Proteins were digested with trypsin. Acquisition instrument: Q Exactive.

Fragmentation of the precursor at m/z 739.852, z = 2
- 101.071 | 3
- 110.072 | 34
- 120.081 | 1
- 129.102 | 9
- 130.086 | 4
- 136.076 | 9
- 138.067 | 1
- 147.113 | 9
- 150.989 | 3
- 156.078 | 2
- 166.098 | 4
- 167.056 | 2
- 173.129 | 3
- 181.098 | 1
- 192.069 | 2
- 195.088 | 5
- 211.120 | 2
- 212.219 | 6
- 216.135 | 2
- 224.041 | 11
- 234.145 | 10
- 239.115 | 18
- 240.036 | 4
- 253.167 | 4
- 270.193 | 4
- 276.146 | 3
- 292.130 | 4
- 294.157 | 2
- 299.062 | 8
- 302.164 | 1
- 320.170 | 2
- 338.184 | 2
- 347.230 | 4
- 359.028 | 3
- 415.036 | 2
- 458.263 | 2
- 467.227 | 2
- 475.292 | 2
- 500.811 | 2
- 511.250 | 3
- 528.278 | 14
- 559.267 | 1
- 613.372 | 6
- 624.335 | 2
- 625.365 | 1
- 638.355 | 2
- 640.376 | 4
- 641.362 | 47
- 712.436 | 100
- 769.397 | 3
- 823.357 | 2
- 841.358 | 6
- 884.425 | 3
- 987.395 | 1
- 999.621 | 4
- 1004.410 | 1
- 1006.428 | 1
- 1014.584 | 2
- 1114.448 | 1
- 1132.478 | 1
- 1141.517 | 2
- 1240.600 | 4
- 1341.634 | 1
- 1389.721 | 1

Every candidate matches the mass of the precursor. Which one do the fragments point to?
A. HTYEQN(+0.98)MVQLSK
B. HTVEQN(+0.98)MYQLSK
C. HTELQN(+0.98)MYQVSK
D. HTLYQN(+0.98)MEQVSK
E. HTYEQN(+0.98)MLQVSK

B fits best. Ion types: b and y; matched: 9 for A, 16 for B, 6 for C, 5 for D and 5 for E.

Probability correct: 95%
Annotation: 101.071: immonium Q | 110.072: immonium H | 129.102: y1-H2O+ | 130.086: y1-NH3+ | 136.076: immonium Y | 147.113: y1+ | 211.120: a2+ | 216.135: y2-H2O+ | 234.145: y2+ | 239.115: b2+ | 320.170: b3-H2O+ | 338.184: b3+ | 347.230: y3+ | 458.263: y4-NH3+ | 467.227: b4+ | 475.292: y4+ | 638.355: y5+ | 769.397: y6+ | 823.357: b7-H2O+ | 841.358: b7+ | 884.425: y7+ | 987.395: b8-NH3+ | 1004.410: b8+ | 1114.448: b9-H2O+ | 1132.478: b9+ | 1141.517: y9+ | 1240.600: y10+ | 1341.634: y11+